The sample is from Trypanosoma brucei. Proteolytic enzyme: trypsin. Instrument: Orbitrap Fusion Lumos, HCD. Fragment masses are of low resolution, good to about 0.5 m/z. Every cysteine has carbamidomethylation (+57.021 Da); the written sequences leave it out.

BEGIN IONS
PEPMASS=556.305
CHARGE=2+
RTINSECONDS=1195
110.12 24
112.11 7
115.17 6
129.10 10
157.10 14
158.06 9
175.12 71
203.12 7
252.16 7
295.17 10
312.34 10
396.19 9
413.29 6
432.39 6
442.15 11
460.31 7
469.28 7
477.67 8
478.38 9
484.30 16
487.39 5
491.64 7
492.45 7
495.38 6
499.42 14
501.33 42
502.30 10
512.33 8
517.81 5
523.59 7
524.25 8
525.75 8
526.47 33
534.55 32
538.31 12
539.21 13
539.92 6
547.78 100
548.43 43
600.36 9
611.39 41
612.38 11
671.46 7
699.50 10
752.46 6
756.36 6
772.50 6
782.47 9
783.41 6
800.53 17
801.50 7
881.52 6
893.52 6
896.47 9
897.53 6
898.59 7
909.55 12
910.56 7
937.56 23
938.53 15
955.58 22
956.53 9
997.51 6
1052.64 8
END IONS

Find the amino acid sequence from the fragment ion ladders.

Converting the precursor at m/z 556.305 (2+) to neutral mass gives 1110.595 Da.

y ladder, starting at 19.018 for water plus a proton, read from the C-terminus:
y1 175.12: +156.10 = R
y2 312.34: +137.22 = H
y3 413.29: +100.95 = T
y4 512.33: +99.04 = V
y5 611.39: +99.06 = V
y(n) 898.59: +287.20 = possibly M + R, or T + W (order not shown)
y(n) 955.58: +56.99 = G
Last y -> MH+ (whole peptide): 156.02 = R

b series (read from the N-terminus; start 1.007, a proton):
b(n) 501.33: +500.32 = a gap of unknown composition
b(n) 600.36: +99.03 = V
b(n) 699.50: +99.14 = V
b(n) 800.53: +101.03 = T
b(n) 937.56: +137.03 = H
From the last b ion up to MH+ less water: 156.03 = R

That gives RG[287.20]VVTHR; these steps do not settle the rest.

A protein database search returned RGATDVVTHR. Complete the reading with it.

287.20: ATD, 287.112 by calculation
The peptide's calculated mass is 1110.589 Da.

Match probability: 0.99
Fragment ions:
110.12 → imm H
129.10 → a1
157.10 → y1-H2O
175.12 → y1
295.17 → y2-NH3
312.34 → y2
396.19 → y3-NH3
413.29 → y3
478.38 → y9²⁺
484.30 → b5-NH3
495.38 → y4-NH3
501.33 → b5
502.30 → b5 13C
512.33 → y4
547.78 → prec-H2O²⁺
600.36 → b6
611.39 → y5
612.38 → y5 13C
671.46 → a7
699.50 → b7
772.50 → a8
782.47 → b8-H2O
800.53 → b8
801.50 → b8 13C
881.52 → y8-NH3
898.59 → y8
909.55 → a9
937.56 → b9
955.58 → y9
956.53 → y9 13C